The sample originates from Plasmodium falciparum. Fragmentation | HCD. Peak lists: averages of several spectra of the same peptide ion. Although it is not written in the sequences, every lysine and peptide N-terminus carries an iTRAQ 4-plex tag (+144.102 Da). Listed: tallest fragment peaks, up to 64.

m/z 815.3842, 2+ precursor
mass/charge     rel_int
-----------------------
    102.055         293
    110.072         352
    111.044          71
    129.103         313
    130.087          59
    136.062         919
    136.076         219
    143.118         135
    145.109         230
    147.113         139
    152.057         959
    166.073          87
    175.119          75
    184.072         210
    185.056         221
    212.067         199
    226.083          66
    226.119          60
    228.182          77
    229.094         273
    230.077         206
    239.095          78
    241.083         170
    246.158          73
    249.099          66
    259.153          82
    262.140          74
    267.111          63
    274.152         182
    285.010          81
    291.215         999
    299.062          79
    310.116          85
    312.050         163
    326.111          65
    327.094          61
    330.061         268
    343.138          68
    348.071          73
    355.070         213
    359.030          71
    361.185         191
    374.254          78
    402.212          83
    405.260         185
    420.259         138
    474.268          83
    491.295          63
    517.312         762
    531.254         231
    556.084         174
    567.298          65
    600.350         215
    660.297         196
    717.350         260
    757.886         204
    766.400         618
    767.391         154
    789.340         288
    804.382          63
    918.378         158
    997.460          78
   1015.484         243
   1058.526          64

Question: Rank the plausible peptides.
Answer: {"ESINESQT(ph)PEK": "near certain"}

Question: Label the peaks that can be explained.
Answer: 102.055 -> imm E; 145.109 -> intact tag; 246.158 -> a1; 274.152 -> b1; 291.215 -> y1; 361.185 -> b2; 420.259 -> y2; 474.268 -> b3; 517.312 -> y3; 600.350 -> y4-H3PO4; 717.350 -> b5; 766.400 -> precursor-H3PO4^2; 804.382 -> b6; 1015.484 -> b8-H3PO4; 1058.526 -> y8-H3PO4

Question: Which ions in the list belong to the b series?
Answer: b1, b2, b3, b5 and b6.

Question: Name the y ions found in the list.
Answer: y1, y2 and y3.

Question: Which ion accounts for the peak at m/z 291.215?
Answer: The annotation at m/z 291.215 is y1, which stands for the last residue (K), charge 1+.